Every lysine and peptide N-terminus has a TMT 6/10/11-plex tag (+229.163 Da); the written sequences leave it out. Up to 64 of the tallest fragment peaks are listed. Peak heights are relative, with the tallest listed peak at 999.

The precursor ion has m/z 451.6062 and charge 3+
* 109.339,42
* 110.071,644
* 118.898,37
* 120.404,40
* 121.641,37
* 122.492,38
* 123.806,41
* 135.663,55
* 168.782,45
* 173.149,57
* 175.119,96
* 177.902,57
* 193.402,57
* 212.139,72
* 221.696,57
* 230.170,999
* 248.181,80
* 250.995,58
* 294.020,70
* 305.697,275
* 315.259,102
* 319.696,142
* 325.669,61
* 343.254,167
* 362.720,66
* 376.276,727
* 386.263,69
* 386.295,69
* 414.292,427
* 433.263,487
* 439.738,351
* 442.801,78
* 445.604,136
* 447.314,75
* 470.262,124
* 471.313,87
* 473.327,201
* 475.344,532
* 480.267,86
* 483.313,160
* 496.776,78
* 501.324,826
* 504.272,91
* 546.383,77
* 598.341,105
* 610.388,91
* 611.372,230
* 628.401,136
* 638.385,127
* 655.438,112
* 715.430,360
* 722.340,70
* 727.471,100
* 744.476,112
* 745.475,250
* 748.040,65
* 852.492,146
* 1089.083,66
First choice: IASHSH[Oxidation]VK
Confidence: fairly high
Mods: oxidation on H6 | Theoretical neutral mass: 1351.7978 Da | Precursor error: -0.7 ppm | Intensity explained: 68% | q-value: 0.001 | Stretches of unproven order: none
Fragment annotation: 376.276: y1, 475.344: y2, 628.401: y3, 715.430: y4, 852.492: y5, 470.262: y6^2+, 343.254: b1, 414.292: b2, 501.324: b3, 638.385: b4, 319.696: b4^2+, 439.738: b6^2+, 610.388: y3-18, 611.372: y3-17, 496.776: y7-18^2+, 483.313: b3-18, 480.267: b7-18^2+, 315.259: a1, 386.295: a2, 473.327: a3, 445.604: prec-18^3+, 110.071: imm. H, 230.170: intact tag

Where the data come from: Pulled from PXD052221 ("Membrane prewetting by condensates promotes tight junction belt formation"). The analysed material came from Canis lupus familiaris. Sample conditions: strain: MDCK-II. Cleavage enzyme: trypsin. Tandem mass spectra were obtained on Orbitrap Fusion Lumos.